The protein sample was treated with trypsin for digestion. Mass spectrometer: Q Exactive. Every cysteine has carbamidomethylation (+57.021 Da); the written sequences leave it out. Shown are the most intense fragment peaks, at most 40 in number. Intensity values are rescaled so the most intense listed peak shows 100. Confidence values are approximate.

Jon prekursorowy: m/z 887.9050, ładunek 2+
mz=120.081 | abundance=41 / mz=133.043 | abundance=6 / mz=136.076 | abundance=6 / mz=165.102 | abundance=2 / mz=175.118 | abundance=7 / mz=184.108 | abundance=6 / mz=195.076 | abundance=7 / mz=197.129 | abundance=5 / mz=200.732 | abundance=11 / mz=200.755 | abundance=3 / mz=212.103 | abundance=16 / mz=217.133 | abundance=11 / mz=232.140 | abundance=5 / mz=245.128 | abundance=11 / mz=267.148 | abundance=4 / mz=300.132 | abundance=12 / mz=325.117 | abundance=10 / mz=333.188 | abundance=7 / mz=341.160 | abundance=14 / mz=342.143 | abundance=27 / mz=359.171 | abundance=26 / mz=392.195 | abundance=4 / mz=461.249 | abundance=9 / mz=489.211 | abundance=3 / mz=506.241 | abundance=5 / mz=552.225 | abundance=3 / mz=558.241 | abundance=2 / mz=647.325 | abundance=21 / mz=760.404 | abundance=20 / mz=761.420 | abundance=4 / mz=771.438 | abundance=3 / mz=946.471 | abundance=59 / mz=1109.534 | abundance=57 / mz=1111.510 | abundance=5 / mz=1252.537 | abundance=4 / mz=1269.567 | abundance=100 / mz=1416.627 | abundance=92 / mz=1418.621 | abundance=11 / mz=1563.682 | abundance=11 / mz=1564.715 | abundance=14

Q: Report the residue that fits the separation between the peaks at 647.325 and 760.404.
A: Peak-to-peak difference 113.079; matches leucine or isoleucine (L/I), residue mass 113.084.

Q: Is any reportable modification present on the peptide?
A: No modification to report.

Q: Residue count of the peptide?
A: The peptide is 14 residues long.

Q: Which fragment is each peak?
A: 175.118 y1 +R | 232.140 y2 +G | 333.188 y3 +T | 461.249 y4 +Q | 647.325 y5 +W | 760.404 y6 +L | 946.471 y8 +GE | 1109.534 y9 +Y | 1269.567 y10 +C | 1416.627 y11 +F | 212.103 b2 +NP | 359.171 b3 +F | 506.241 b4 +F | 1252.537 y10-NH3 | 195.076 b2-NH3 | 341.160 b3-H2O | 342.143 b3-NH3 | 489.211 b4-NH3 | 184.108 a2 | 217.133 internal PF-CO | 245.128 internal PF | 392.195 internal PFF | 552.225 internal PFFC | 120.081 imm. F | 133.043 imm. C(cam) | 136.076 imm. Y

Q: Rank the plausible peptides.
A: NPFFCYGELWQTGR
Reliability: 99%